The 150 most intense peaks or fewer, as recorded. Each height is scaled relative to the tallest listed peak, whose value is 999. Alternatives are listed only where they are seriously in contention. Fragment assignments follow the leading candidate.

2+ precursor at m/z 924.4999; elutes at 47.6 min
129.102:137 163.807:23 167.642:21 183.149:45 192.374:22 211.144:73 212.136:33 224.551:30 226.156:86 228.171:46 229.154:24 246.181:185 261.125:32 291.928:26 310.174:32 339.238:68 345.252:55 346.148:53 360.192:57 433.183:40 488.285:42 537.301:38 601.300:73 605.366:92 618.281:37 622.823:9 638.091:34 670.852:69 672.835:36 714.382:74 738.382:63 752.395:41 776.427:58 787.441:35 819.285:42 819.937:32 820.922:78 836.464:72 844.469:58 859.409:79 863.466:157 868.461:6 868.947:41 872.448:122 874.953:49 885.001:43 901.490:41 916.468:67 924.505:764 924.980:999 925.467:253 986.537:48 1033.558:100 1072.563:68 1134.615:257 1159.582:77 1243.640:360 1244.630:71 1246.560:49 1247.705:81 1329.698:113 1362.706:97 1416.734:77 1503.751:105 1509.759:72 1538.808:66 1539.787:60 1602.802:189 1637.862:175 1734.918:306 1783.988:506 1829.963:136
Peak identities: 183.149 [a2], 211.144 [b2], 226.156 [int PK], 228.171 [y2-H2O], 229.154 [y2-NH3], 246.181 [y2], 261.125 [int PY], 339.238 [b3], 345.252 [y3], 360.192 [int PYV], 488.285 [int PYVK], 537.301 [b5-CH4SO], 601.300 [b5], 605.366 [y5], 670.852 [b13 2+], 714.382 [b6], 776.427 [y7], 863.466 [y8], 872.448 [b8], 924.505 [prec 2+], 1033.558 [y10], 1072.563 [b10], 1134.615 [y11], 1243.640 [b12], 1247.705 [y12], 1362.706 [y13], 1503.751 [b14], 1509.759 [y14], 1602.802 [b15], 1637.862 [y15], 1734.918 [y16]
Candidate: LPKM(ox)DITGLSGNPYVKV
Estimated probability: 0.99
Backbone bonds with an ion: 14 of 16
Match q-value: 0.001
Taxon: Homo sapiens
Stretches of unproven order: G11-N12, K16-V17

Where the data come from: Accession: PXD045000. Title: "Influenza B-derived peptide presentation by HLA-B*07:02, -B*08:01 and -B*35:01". Organism of origin: Homo sapiens. Sample conditions: strain: C1R.B*07:02; material: B-lymphoblastoid cells; genotype: transfected with HLA-B*07:02; treatment: uninfected; extract: HLA class I peptides immunopurified with W6/32 antibody; fraction: pool 6. No protease step here; the peptides were measured undigested. Spectra from Q Exactive.